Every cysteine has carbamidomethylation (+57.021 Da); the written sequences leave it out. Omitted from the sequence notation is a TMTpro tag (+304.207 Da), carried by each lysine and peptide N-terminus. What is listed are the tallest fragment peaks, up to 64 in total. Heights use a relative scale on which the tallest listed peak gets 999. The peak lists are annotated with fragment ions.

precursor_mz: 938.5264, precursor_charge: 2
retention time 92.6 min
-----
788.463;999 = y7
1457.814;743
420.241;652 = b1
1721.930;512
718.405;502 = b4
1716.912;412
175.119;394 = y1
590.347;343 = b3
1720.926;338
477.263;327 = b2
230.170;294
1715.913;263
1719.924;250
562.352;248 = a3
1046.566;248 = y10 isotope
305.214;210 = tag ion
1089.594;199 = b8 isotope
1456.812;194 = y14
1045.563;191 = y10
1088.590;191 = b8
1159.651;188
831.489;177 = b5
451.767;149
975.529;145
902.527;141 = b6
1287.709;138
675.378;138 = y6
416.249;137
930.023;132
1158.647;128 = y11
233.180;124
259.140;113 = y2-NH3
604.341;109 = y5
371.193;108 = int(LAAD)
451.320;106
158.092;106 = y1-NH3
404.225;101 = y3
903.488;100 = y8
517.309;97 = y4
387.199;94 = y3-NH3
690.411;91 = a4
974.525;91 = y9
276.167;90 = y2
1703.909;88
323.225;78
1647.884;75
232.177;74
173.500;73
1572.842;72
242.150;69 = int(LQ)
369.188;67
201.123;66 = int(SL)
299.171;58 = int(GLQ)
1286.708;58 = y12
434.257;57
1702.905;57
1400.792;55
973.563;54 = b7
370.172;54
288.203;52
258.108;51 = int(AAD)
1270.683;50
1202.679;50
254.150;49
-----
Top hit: DGLQLAADIASLQTR
Posterior probability: 99%
Other candidates: nothing close
Modifications: only the fixed ones
Formula: C74[13C]7H139N21[15N]2O27
Cleavages seen: 14 of 14
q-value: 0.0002
Protein match: Vacuolar ATPase assembly protein VMA22 (Ccdc115, F7FFC1)
Protein positions: 143-157
Order not shown by the fragments: none

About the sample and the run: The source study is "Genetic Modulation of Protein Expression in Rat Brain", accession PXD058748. Source organism: Rattus norvegicus. The sample: material: whole brain. Cleaved with trypsin. The peptide ions were fragmented by HCD; the mass spectrometer was Orbitrap Fusion.